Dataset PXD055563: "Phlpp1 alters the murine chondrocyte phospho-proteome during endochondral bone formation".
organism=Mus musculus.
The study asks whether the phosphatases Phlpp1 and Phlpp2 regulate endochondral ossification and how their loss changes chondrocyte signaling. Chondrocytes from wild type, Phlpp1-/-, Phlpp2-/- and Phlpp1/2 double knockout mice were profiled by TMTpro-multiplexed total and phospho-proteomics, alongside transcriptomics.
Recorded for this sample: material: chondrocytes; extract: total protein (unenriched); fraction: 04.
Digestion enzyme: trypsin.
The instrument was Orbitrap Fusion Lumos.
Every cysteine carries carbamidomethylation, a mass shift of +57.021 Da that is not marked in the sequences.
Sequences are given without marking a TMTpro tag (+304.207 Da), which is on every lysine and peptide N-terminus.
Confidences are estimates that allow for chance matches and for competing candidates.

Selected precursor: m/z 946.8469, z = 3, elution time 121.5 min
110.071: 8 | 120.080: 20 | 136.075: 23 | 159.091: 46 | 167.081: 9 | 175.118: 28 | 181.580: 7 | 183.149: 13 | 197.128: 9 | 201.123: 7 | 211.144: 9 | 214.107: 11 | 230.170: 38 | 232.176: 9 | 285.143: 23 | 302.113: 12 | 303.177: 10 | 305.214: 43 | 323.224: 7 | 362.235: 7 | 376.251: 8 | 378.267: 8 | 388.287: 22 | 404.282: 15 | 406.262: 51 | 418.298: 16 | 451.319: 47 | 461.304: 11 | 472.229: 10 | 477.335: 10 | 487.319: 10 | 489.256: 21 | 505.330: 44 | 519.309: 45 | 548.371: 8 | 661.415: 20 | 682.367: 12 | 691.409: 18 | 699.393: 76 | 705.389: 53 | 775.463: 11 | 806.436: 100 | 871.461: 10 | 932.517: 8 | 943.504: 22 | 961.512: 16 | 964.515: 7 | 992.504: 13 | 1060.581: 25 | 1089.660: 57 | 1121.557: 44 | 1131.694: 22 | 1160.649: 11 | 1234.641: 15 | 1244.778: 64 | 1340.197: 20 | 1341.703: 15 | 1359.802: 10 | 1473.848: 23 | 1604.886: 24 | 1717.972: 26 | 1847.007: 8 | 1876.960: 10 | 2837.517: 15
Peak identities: 159.091 = imm W | 175.118 = y1 | 183.149 = internal PI-28 | 211.144 = internal PI | 302.113 = internal WD | 303.177 = y2 | 305.214 = tag ion | 378.267 = a1 | 406.262 = b1 | 472.229 = y3-17 | 477.335 = a2 | 487.319 = b2-18 | 489.256 = y3 | 505.330 = b2 | 661.415 = internal DIK | 682.367 = y5-17 | 691.409 = b3 | 699.393 = y5 | 775.463 = internal NDIK | 806.436 = b4 | 1121.557 = b6 | 1131.694 = y6 | 1234.641 = b7 | 1244.778 = y7 | 1359.802 = y8 | 1473.848 = y9 | 1604.886 = y10 | 1717.972 = y11 | 1847.007 = y12
Interpretation: TVWDWELMNDIKPIWQR (confidence 99%)
Formula: C120[13C]14H202N28[15N]4O33S
Monoisotopic mass: 2837.5184 Da
Precursor error: +0.2 ppm
Share of listed intensity explained: 55%
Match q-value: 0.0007
Taxon: Mus musculus
Observed mass: 2837.519 Da